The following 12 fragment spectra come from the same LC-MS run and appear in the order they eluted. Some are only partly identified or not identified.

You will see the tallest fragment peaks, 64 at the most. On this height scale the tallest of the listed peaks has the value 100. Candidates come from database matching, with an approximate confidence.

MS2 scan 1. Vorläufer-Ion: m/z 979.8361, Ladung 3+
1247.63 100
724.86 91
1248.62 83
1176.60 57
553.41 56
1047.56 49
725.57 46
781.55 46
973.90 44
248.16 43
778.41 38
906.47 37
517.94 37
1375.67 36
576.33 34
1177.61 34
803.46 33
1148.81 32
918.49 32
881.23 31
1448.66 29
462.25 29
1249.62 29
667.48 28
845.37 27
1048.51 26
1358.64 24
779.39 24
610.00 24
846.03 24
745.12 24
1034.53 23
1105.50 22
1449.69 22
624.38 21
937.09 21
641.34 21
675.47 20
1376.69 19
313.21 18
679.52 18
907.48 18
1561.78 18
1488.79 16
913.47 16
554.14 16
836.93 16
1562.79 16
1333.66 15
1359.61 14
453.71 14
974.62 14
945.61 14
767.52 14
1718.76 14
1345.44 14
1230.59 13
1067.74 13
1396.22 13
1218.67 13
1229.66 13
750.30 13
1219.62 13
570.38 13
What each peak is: 248.16 [y(2)] | 462.25 [y(4)] | 576.33 [y(5)] | 675.47 [y(6)] | 803.46 [y(7)] | 918.49 [y(8)] | 1047.56 [y(9)] | 1176.60 [y(10)] | 1247.63 [y(11)] | 1375.67 [y(12)] | 1488.79 [y(13)] | 745.12 [y(13)++] | 1718.76 [y(15)] | 1148.81 [y(20)++] | 913.47 [y(24)+++] | 313.21 [b(3)] | 570.38 [b(5)] | 641.34 [b(6)] | 778.41 [b(7)] | 906.47 [b(8)] | 453.71 [b(8)++] | 1034.53 [b(9)] | 517.94 [b(9)++] | 1105.50 [b(10)] | 553.41 [b(10)++] | 1218.67 [b(11)] | 610.00 [b(11)++] | 1333.66 [b(12)] | 667.48 [b(12)++] | 1448.66 [b(13)] | 724.86 [b(13)++] | 1561.78 [b(14)] | 781.55 [b(14)++] | 845.37 [b(15)++] | 881.23 [b(16)++] | 945.61 [b(17)++] | 1067.74 [b(19)++] | 1345.44 [b(24)++] | 1230.59 [y(11)-NH3] | 1358.64 [y(12)-NH3] | 624.38 [y(11)++ or b(6)-NH3] | 779.39 [b(7) M+1] | 907.48 [b(8) M+1] | 1048.51 [y(9) M+1] | 1177.61 [y(10) M+1] | 1359.61 [y(12)-NH3 M+1] | 1376.69 [y(12) M+1] | 1449.69 [b(13) M+1] | 1562.79 [b(14) M+1]
Suggested sequence: KALQEAHQQALDDLQAEEDKVNTLTK with an M+1 precursor, 0.90

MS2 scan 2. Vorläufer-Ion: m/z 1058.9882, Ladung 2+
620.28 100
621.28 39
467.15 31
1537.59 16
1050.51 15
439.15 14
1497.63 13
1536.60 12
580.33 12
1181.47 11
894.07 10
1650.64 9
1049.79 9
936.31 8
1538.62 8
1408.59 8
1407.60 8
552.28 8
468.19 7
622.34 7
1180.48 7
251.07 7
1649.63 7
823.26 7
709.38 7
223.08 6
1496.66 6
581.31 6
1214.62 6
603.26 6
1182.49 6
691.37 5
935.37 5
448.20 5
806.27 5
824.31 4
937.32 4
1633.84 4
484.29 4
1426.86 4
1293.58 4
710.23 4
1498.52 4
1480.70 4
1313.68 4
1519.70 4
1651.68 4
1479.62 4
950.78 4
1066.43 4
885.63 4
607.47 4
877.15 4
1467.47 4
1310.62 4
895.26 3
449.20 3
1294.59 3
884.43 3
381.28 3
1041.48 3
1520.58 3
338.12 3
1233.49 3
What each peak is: 338.12 [y(2)] | 620.28 [y(5)] | 935.37 [y(8)] | 1066.43 [y(9)] | 1180.48 [y(10)] | 1407.60 [y(12)] | 1536.60 [y(13)] | 1649.63 [y(14)] | 894.07 [y(15)++] | 467.15 [b(4)] | 580.33 [b(5)] | 709.38 [b(6)] | 823.26 [b(7)] | 936.31 [b(8)] | 1050.51 [b(9)] | 1181.47 [b(10)] | 1310.62 [b(11)] | 1496.66 [b(13)] | 1650.64 [b(15)] | 448.20 [y(3)-H2O] | 603.26 [y(5)-NH3] | 691.37 [b(6)-H2O] | 1479.62 [b(13)-NH3] | 439.15 [a(4)] | 552.28 [a(5)] | 468.19 [b(4) M+1] | 581.31 [b(5) M+1] | 621.28 [y(5) M+1] | 710.23 [b(6) M+1] | 824.31 [b(7) M+1] | 937.32 [b(8) M+1] | 1182.49 [b(10) M+1] | 1408.59 [y(12) M+1] | 1480.70 [b(13)-NH3 M+1] | 1651.68 [b(15) M+1]
Suggested sequence: SELHIENLNMEADPGQYR with an M+1 precursor, 0.40 / SELHIEN(+0.98)LNMEADPGQYR, 0.40 / SELHIENLN(+0.98)MEADPGQYR, 0.05

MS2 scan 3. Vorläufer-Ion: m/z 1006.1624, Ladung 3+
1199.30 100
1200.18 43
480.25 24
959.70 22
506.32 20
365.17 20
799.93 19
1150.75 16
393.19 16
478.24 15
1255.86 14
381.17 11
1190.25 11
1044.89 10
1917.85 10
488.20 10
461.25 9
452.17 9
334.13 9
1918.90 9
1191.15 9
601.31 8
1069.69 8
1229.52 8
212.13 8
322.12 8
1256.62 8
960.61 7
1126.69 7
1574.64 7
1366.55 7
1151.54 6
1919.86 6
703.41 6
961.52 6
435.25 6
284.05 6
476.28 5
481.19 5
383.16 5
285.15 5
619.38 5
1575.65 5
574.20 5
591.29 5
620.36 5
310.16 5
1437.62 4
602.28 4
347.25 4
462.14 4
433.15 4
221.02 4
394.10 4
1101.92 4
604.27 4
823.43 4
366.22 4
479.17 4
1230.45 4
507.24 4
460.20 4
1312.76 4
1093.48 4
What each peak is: 476.28 [y(4)] | 604.27 [y(5)] | 703.41 [y(6)] | 1229.52 [y(10)] | 1366.55 [y(11)] | 1437.62 [y(12)] | 1574.64 [y(13)] | 1917.85 [y(16)] | 959.70 [y(16)++] | 1044.89 [y(18)++] | 1101.92 [y(19)++] | 1150.75 [y(20)++] | 1199.30 [y(21)++] | 799.93 [y(21)+++] | 1255.86 [y(22)++] | 393.19 [b(4)] | 506.32 [b(5)] | 619.38 [b(6)] | 1190.25 [y(21)-H2O++] | 212.13 [b(3)-H2O] | 488.20 [b(5)-H2O] | 601.31 [b(6)-H2O] | 365.17 [a(4)] | 478.24 [a(5)] | 591.29 [a(6)] | 394.10 [b(4) M+1] | 507.24 [b(5) M+1] | 602.28 [b(6)-H2O M+1] | 1230.45 [y(10) M+1] | 1575.65 [y(13) M+1] | 1918.90 [y(16) M+1]
Suggested sequence: ATGYILPPDAVPFVHAHHC(+57.02)NDVQSELK with an M+1 precursor, 0.70

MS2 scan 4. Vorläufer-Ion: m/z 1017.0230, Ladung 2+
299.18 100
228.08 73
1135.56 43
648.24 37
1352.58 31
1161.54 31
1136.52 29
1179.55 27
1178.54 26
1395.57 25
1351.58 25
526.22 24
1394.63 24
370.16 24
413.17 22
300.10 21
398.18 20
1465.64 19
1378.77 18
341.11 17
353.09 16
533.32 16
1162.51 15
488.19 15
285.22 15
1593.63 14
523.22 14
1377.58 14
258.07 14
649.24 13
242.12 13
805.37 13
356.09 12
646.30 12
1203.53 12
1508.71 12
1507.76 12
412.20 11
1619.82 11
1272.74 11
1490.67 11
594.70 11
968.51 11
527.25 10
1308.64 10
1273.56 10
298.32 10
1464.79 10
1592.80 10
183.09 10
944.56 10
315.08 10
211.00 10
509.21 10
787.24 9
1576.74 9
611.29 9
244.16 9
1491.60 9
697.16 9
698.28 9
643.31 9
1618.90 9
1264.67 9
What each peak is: 533.32 [y(4)] | 648.24 [y(5)] | 805.37 [y(6)] | 968.51 [y(7)] | 1178.54 [y(9)] | 1394.63 [y(11)] | 1507.76 [y(12)] | 228.08 [b(2)] | 299.18 [b(3)] | 398.18 [b(4)] | 526.22 [b(5)] | 258.07 [y(2)-H2O] | 1161.54 [y(9)-NH3] | 1377.58 [y(11)-NH3] | 1490.67 [y(12)-NH3] | 211.00 [b(2)-NH3] | 509.21 [b(5)-NH3] | 370.16 [a(4)] | 611.29 [a(6)] | 527.25 [b(5) M+1] | 649.24 [y(5) M+1] | 1162.51 [y(9)-NH3 M+1] | 1395.57 [y(11) M+1] | 1491.60 [y(12)-NH3 M+1] | 1508.71 [y(12) M+1]
Suggested sequence: INAVQISEPLYR(+0.98)DAWEK, 0.90

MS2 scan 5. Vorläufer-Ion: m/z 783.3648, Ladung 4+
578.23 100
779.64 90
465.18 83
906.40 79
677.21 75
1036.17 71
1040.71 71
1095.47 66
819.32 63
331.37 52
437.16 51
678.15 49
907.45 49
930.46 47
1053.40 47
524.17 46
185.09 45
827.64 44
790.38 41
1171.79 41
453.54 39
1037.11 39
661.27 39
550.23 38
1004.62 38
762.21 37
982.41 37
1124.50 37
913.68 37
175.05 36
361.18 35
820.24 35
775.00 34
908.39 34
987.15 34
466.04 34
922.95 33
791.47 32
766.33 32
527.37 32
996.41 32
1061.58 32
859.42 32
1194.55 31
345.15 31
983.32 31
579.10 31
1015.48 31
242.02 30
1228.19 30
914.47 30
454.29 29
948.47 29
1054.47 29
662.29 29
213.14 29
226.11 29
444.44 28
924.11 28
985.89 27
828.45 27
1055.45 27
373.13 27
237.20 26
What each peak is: 175.05 [y(1)] | 361.18 [y(2)] | 524.17 [y(3)] | 661.27 [y(4)] | 762.21 [y(5)] | 819.32 [y(6)] | 906.40 [y(7)] | 1053.40 [y(8)] | 1124.50 [y(9)] | 985.89 [y(17)++] | 1036.17 [y(18)++] | 345.15 [b(3)] | 820.24 [y(6) M+1] | 907.45 [y(7) M+1] | 1054.47 [y(8) M+1]
Suggested sequence: C(+57.02)SPHLVLS(-18.01)ALTSDNHGATYAFSGTHYWR, 0.40 / C(+57.02)SPHLVLSALT(-18.01)SDNHGATYAFSGTHYWR, 0.15 / C(+57.02)SPHLVLSALTSD(-18.01)NHGATYAFSGTHYWR, 0.10 / C(+57.02)S(-18.01)PHLVLSALTSDNHGATYAFSGTHYWR, 0.10
Positional isomers that this scan does not fully resolve.

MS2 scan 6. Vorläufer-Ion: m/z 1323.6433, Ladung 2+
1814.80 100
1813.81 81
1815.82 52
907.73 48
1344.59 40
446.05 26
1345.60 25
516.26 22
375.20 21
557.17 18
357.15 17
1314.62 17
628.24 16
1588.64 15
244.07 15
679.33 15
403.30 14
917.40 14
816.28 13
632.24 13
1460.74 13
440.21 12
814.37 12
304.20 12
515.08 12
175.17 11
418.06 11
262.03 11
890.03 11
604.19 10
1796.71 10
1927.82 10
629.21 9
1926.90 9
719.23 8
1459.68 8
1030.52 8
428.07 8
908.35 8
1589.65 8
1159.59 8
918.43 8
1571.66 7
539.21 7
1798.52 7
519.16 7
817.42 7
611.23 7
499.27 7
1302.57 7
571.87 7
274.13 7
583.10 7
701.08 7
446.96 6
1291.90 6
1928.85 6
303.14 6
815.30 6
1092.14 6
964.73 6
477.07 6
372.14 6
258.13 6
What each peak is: 175.17 [y(1)] | 304.20 [y(2)] | 403.30 [y(3)] | 516.26 [y(4)] | 679.33 [y(5)] | 816.28 [y(6)] | 917.40 [y(7)] | 1030.52 [y(8)] | 1159.59 [y(9)] | 1344.59 [y(12)] | 1459.68 [y(13)] | 1588.64 [y(14)] | 1813.81 [y(16)] | 907.73 [y(16)++] | 1926.90 [y(17)] | 262.03 [b(2)] | 375.20 [b(3)] | 446.05 [b(4)] | 632.24 [b(5)] | 719.23 [b(6)] | 499.27 [y(4)-NH3] | 1571.66 [y(14)-NH3] | 1796.71 [y(16)-NH3] | 244.07 [b(2)-H2O] | 357.15 [b(3)-H2O] | 428.07 [b(4)-H2O] | 701.08 [b(6)-H2O] | 814.37 [b(7)-H2O] | 418.06 [a(4)] | 604.19 [a(5)] | 446.96 [b(4) M+1] | 815.30 [b(7)-H2O M+1] | 817.42 [y(6) M+1] | 918.43 [y(7) M+1] | 1345.60 [y(12) M+1] | 1589.65 [y(14) M+1] | 1814.80 [y(16) M+1] | 1927.82 [y(17) M+1]
Suggested sequence: C(+57.02)TLAWSLPQEDGGAEITHYIVER with an M+1 precursor, 0.95

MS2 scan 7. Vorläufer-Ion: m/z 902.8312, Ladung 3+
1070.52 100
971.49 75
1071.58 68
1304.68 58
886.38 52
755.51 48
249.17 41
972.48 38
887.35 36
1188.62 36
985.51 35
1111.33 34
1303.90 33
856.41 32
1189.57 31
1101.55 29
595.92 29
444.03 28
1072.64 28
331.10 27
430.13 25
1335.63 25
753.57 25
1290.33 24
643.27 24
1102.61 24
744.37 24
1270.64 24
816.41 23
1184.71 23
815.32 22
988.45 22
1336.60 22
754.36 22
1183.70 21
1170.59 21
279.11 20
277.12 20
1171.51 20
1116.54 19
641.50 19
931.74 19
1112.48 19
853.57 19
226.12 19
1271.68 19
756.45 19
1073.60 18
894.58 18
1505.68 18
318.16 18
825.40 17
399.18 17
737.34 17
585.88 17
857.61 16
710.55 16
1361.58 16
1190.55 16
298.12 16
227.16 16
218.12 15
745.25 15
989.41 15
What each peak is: 218.12 [y(2)] | 331.10 [y(3)] | 430.13 [y(4)] | 755.51 [y(7)] | 856.41 [y(8)] | 971.49 [y(9)] | 1070.52 [y(10)] | 1183.70 [y(11)] | 1270.64 [y(12)] | 277.12 [b(2)] | 988.45 [b(8)] | 1101.55 [b(9)] | 1335.63 [b(11)] | 737.34 [y(7)-H2O] | 886.38 [y(17)-H2O++] | 1170.59 [b(10)-H2O] | 1505.68 [b(13)-H2O] | 249.17 [a(2)] | 1188.62 [b(10) or b(21)++] | 756.45 [y(7) M+1] | 857.61 [y(8) M+1] | 972.48 [y(9) M+1] | 989.41 [b(8) M+1] | 1071.58 [y(10) M+1] | 1102.61 [b(9) M+1] | 1271.68 [y(12) M+1] | 1336.60 [b(11) M+1]
Suggested sequence: LYR(+0.98)TRPEALSFTSIVDTPEVVLAK, 0.60 / LYRTR(+0.98)PEALSFTSIVDTPEVVLAK, 0.30
Positional isomers that this scan does not fully resolve.

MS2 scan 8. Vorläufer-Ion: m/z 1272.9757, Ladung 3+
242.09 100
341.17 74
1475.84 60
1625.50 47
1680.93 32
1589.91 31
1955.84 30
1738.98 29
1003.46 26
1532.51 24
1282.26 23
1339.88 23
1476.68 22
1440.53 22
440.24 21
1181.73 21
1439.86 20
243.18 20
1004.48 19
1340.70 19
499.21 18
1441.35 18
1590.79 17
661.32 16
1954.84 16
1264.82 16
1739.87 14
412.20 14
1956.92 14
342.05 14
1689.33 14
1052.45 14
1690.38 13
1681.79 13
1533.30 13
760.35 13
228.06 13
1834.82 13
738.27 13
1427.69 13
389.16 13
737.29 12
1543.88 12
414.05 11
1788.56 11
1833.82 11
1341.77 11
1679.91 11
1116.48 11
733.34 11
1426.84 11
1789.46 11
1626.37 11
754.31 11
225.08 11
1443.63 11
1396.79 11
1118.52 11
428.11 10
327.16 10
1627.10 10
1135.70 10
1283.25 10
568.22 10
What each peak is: 389.16 [y(3)] | 661.32 [y(6)] | 760.35 [y(7)] | 1003.46 [y(10)] | 1116.48 [y(11)] | 1955.84 [y(18)] | 1181.73 [y(22)++] | 1396.79 [y(26)++] | 1440.53 [y(27)++] | 1475.84 [y(28)++] | 1532.51 [y(29)++] | 1589.91 [y(30)++] | 1625.50 [y(31)++] | 1689.33 [y(32)++] | 1738.98 [y(33)++] | 1788.56 [y(34)++] | 242.09 [b(2)] | 341.17 [b(3)] | 440.24 [b(4)] | 568.22 [b(5)] | 754.31 [b(7)] | 225.08 [b(2)-NH3] | 737.29 [b(7)-NH3] | 1004.48 [y(10) M+1] | 1956.92 [y(18) M+1]
Suggested sequence: LQVVQADIASIDSDAVVHPTN(+0.98)TDFYIGGEVGNTLEK, 0.55

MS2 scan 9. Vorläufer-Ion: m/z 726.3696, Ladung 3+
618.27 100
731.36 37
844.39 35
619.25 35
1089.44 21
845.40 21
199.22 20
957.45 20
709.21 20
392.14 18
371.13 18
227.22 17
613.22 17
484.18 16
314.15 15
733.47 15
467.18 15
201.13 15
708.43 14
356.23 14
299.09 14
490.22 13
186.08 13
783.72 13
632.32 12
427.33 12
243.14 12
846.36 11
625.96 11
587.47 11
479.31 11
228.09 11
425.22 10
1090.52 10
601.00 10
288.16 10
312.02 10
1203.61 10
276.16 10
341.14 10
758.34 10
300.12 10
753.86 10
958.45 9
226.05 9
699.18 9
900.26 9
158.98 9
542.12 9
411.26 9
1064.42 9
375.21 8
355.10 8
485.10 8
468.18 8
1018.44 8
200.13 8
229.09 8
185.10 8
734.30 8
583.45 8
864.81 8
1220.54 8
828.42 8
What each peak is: 392.14 [y(3)] | 618.27 [y(5)] | 731.36 [y(6)] | 844.39 [y(7)] | 957.45 [y(8)] | 479.31 [y(8)++] | 186.08 [b(2)] | 299.09 [b(3)] | 1220.54 [b(11)] | 1089.44 [b(10)-H2O] | 619.25 [y(5) M+1] | 845.40 [y(7) M+1] | 958.45 [y(8) M+1] | 1090.52 [b(10)-H2O M+1]
Suggested sequence: ANIENTESFTLLIIPECNR, 0.90

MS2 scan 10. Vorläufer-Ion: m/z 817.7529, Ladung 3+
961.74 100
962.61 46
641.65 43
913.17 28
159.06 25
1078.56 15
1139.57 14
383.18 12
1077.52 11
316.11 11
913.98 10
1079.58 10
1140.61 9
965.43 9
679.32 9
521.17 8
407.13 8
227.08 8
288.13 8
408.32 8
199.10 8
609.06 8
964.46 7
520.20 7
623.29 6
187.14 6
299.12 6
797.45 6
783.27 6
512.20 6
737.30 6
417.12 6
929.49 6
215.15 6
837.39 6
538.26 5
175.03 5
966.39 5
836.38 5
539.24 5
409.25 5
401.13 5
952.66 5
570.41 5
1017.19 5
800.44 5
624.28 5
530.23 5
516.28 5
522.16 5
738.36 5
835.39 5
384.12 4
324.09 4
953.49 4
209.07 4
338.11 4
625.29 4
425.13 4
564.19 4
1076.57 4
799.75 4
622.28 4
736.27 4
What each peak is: 175.03 [y(1)] | 417.12 [y(3)] | 516.28 [y(4)] | 679.32 [y(5)] | 929.49 [y(7)] | 1139.57 [y(9)] | 913.17 [y(16)++] | 961.74 [y(17)++] | 641.65 [y(17)+++] | 215.15 [b(2)] | 401.13 [b(3)] | 530.23 [b(4)] | 383.18 [b(3)-H2O] | 835.39 [b(7)-H2O] | 187.14 [a(2)] | 159.06 [immonium W] | 384.12 [b(3)-H2O M+1] | 1140.61 [y(9) M+1]
Suggested sequence: LTWEPPEFD(-18.01)GGTPILHYVLER, 0.50 / LTWEPPEFDGGT(-18.01)PILHYVLER, 0.20 / LTWEPPE(-18.01)FDGGTPILHYVLER, 0.15
Positional isomers that this scan does not fully resolve.

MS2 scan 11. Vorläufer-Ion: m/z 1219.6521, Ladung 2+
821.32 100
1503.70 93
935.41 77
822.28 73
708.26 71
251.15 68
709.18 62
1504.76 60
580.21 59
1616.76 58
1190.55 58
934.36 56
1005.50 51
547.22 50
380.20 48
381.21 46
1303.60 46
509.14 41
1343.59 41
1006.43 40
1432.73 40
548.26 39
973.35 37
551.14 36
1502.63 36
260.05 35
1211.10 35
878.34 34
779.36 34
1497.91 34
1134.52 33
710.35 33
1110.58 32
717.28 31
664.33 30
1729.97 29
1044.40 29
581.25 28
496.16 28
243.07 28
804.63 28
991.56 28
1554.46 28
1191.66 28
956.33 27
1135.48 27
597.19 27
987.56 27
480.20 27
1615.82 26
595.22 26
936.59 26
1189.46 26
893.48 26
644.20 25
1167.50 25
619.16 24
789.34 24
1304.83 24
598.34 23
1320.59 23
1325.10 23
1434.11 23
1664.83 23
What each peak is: 260.05 [y(2)] | 547.22 [y(4)] | 717.28 [y(6)] | 987.56 [y(9)] | 1189.46 [y(11)] | 595.22 [y(11)++] | 1502.63 [y(14)] | 1615.82 [y(15)] | 251.15 [b(2)] | 380.20 [b(3)] | 509.14 [b(4)] | 580.21 [b(5)] | 708.26 [b(6)] | 821.32 [b(7)] | 934.36 [b(8)] | 1005.50 [b(9)] | 1134.52 [b(10)] | 789.34 [b(14)++] | 243.07 [y(2)-NH3] | 581.25 [b(5) M+1] | 1006.43 [b(9) M+1] | 1135.48 [b(10) M+1]
Suggested sequence: LHEEAQLLAELSDQAAAVTWLK with an M+2 precursor, 0.85 / LHEEAQLLAELSDQ(+0.98)AAAVTWLK with an M+1 precursor, 0.15
Deamidation and a 13C precursor both add about 1 Da.

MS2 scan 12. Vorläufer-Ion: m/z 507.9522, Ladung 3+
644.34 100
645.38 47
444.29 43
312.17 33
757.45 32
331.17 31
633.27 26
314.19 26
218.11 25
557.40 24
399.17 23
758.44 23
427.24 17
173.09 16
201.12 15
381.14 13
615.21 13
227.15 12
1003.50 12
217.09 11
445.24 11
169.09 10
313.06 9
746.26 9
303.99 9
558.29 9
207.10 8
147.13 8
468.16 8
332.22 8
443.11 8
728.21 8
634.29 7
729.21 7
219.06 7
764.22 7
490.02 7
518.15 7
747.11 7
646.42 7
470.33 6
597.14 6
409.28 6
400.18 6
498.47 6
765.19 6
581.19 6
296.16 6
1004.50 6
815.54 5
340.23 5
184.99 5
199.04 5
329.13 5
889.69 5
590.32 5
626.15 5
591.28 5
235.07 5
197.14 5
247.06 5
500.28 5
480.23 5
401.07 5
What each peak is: 147.13 [y(1)] | 218.11 [y(2)] | 331.17 [y(3)] | 444.29 [y(4)] | 557.40 [y(5)] | 644.34 [y(6)] | 757.45 [y(7)] | 1003.50 [y(9)] | 235.07 [b(2)] | 518.15 [b(5)] | 633.27 [b(6)] | 764.22 [b(7)] | 201.12 [y(2)-NH3] | 314.19 [y(3)-NH3] | 427.24 [y(4)-NH3] | 217.09 [b(2)-H2O] | 303.99 [b(3)-H2O] | 500.28 [b(5)-H2O] | 615.21 [b(6)-H2O] | 746.26 [b(7)-H2O] | 207.10 [a(2)] | 445.24 [y(4) M+1] | 558.29 [y(5) M+1] | 634.29 [b(6) M+1] | 645.38 [y(6) M+1] | 1004.50 [y(9) M+1]
Suggested sequence: FSSPVDMLSILLAK with an M+1 precursor, 0.99

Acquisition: Organism of origin: Homo sapiens. Label-free proteomic profiling of healthy human skeletal muscle biopsies from two groups, to describe molecular differences in muscle under physiological conditions. The proteomes of the two groups were compared as part of a combined morphological, transcriptomic and proteomic study. The sample: material: skeletal muscle biopsy; clinical group: healthy (no neuromuscular disorder); extract: whole tissue protein lysate, tryptic digest. Proteins were subjected to digestion with trypsin. Data were collected with HCD fragmentation on Orbitrap Fusion Lumos. Fragment tolerance: 0.5 m/z.